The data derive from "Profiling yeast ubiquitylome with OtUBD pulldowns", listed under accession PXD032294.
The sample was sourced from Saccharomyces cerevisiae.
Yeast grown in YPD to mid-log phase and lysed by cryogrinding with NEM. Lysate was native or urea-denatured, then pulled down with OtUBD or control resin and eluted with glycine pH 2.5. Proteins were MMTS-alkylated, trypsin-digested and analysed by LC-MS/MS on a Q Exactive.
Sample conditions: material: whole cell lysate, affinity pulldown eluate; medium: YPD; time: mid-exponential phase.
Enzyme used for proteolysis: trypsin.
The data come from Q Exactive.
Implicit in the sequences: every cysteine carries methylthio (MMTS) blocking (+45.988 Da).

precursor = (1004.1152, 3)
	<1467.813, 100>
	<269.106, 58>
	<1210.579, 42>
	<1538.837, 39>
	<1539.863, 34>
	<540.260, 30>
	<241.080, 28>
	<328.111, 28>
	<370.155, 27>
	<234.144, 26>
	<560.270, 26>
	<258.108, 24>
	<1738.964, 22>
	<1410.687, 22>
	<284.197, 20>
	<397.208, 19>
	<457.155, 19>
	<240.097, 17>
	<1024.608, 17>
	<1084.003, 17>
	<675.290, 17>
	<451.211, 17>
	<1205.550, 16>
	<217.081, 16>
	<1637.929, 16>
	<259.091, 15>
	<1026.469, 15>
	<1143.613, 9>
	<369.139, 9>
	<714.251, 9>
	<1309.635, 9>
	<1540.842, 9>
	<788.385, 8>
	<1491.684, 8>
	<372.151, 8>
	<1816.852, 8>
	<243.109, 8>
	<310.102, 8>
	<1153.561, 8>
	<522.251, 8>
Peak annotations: 234.144 = y2 +SK | 397.208 = y3 +Y | 560.270 = y4 +Y | 675.290 = y5 +D | 788.385 = y6 +I | 1210.579 = y10 | 1309.635 = y11 +V | 1410.687 = y12 +T | 1816.852 = y15 +MFQ | 217.081 = b2 +ES | 328.111 = b3-H2O | 457.155 = b4-H2O | 714.251 = b6-H2O
Best candidate: ESEEQELDSFMFQTVGHDLIDYYSK
Estimated confidence: 90%
Molecular formula: C133H192N30O48S
Matched intensity: 30%
Backbone bonds with an ion: 10 of 24
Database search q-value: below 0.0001
Protein match: Diphthine--ammonia ligase (DPH6, Q12429)
Residues: 37-61
Neutral mass: 3009.324 Da
Residues whose order the peaks leave open: E1-S2, E3-F10, M11-Q13, G16-L19, S24-K25